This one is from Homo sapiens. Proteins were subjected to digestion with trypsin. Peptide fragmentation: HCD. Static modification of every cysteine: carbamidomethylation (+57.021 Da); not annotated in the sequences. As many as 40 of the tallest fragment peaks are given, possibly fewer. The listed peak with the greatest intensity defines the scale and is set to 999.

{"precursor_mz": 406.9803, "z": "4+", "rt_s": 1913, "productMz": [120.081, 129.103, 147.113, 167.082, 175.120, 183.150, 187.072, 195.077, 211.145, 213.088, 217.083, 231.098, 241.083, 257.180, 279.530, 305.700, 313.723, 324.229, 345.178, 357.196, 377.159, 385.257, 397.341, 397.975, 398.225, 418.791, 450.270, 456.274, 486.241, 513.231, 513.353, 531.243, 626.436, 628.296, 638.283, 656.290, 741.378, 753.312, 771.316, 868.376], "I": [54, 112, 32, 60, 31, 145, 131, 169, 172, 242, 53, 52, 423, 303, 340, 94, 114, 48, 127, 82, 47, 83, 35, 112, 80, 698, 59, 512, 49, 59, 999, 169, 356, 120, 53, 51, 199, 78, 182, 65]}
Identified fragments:
- 147.113: y1
- 513.353: y4
- 257.180: y4^2
- 626.436: y5
- 313.723: y5^2
- 418.791: y7^2
- 279.530: y7^3
- 456.274: y12^3
- 129.103: y1-H2O
- 241.083: b2-H2O
- 656.290: b6-H2O
- 771.316: b7-H2O
- 868.376: b8-H2O
- 231.098: a2
- 183.150: int. PI-CO
- 187.072: int. EG
- 211.145: int. PI
- 213.088: int. DP
- 217.083: int. TD
- 324.229: int. PIL
- 345.178: int. KTD
Proposed peptide: EEGEKTDPILPIRK
Est. probability: 90%
Chemical formula: C71H121N19O24
Calculated monoisotopic mass: 1623.8832 Da
Error: +5.5 ppm
Intensity explained: 76%
Cleavages seen: 5 of 13